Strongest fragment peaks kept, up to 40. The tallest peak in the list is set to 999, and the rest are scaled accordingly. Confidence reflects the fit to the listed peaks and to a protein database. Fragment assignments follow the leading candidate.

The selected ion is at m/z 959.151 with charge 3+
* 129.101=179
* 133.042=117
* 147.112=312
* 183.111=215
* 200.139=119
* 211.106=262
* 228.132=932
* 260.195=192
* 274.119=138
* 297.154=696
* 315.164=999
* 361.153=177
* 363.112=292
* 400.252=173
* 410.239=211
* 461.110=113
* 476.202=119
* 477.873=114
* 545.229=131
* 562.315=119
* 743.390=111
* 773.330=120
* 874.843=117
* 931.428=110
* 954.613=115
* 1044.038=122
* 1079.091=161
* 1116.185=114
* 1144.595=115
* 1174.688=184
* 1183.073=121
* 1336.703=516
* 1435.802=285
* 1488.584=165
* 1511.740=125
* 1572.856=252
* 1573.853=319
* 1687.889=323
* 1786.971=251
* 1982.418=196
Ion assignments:
ion	m/z
y1-H2O	129.101
Imm-C(cam)	133.042
y1	147.112
a2	200.139
b2-NH3	211.106
b2	228.132
y2	260.195
LC[+57.0215] internal	274.119
b3-H2O	297.154
b3	315.164
SLC[+57.0215] internal	361.153
C[+57.0215]MA internal	363.112
b4-H2O	410.239
y5	562.315
b7-NH3	773.330
y19++	1079.091
y20++	1144.595
y12	1336.703
y13	1435.802
y14	1572.856
y14 isotope	1573.853
y15	1687.889
y16	1786.971
Match: LNSLC[+57.0215]MAWLVDHVYAIREAATSNLK
Reliability: secure
Modifications: carbamidomethylation on C5 | Molecular formula: C127H203N35O37S2 | Theoretical neutral mass: 2874.4521 Da | Protein's organism: Homo sapiens | Neutral mass: 2874.431 Da

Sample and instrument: The sample was prepared from Homo sapiens. Proteolytic enzyme: trypsin. The experiment used HCD for fragmentation.